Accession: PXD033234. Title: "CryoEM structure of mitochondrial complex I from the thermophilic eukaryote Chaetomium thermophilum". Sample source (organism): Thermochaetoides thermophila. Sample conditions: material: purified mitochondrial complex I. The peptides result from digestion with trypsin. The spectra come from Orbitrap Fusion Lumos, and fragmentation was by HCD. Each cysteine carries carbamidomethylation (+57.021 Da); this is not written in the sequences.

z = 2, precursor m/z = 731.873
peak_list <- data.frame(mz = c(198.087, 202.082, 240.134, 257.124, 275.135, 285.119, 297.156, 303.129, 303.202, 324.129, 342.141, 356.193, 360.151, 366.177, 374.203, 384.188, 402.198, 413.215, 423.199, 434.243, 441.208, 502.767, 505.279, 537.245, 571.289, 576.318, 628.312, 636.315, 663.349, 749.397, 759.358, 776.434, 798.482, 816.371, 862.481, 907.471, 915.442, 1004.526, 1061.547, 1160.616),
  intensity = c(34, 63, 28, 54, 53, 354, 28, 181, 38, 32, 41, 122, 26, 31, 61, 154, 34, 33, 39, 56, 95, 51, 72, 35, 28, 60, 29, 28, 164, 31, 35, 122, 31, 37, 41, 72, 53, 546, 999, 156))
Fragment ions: 303.202 [y3+], 434.243 [y4+], 505.279 [y5+], 576.318 [y6+], 663.349 [y7+], 776.434 [y8+], 907.471 [y9+], 1004.526 [y10+], 502.767 [y10++], 1061.547 [y11+], 1160.616 [y12+], 202.082 [b3+], 303.129 [b4+], 402.198 [b5+], 285.119 [b4-H2O+], 384.188 [b5-H2O+], 441.208 [b6-H2O+], 275.135 [a4+], 374.203 [a5+], 571.289 [int PMLSAA]
Match: SGGTVGPMLSAAMGVK
Estimated probability: 99%
Modified residues: none | Chemical formula: C61H107N17O20S2 | Calculated mass: 1461.7320 Da | Cleavages seen: 11 of 15 | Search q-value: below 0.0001 | From protein: Aminopeptidase-like protein (CTHT_0065300, G0SG74) | Protein positions: 458-473 | Species: Chaetomium thermophilum | Observed mass: 1461.731 Da | Residues the ladder does not order: S1-G3, G14-K16